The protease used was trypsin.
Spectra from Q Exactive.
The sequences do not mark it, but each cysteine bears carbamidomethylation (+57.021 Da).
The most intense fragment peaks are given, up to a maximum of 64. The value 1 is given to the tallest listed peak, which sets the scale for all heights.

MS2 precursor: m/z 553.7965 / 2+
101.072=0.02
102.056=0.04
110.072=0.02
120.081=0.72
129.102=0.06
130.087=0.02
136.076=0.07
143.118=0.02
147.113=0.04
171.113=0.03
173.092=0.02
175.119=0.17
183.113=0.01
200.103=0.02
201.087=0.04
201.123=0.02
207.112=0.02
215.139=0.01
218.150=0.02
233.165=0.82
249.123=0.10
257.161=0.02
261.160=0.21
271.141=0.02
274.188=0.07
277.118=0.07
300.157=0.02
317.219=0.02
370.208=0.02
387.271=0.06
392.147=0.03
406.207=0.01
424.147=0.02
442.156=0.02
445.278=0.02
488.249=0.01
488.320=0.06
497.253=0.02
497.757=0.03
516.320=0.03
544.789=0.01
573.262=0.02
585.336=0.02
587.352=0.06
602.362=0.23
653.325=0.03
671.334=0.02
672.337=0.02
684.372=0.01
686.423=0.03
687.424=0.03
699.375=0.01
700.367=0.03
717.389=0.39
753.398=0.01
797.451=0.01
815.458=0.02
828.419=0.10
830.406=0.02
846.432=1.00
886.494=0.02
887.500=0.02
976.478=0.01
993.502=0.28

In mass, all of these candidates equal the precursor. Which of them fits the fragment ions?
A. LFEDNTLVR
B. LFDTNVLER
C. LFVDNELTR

Which one? A, LFEDNTLVR. b and y ion matches: 10 for A, 6 for B and 5 for C.

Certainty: confident, 99%
Peak assignments: y1 +R at 175.119; y2 +V at 274.188; y3 +L at 387.271; y4 +T at 488.320; y5 +N at 602.362; y6 +D at 717.389; y7 +E at 846.432; y8 +F at 993.502; y8 2+ at 497.253; b2 +LF at 261.160; y2-NH3 at 257.161; y5-NH3 at 585.336; y6-H2O at 699.375; y6-NH3 at 700.367; y7-H2O at 828.419; y8-NH3 at 976.478; y8-H2O 2+ at 488.249; a2 at 233.165; p-H2O 2+ at 544.789; internal TL at 215.139; internal FE-CO at 249.123; internal FE at 277.118; internal FED at 392.147; imm. E at 102.056; imm. F at 120.081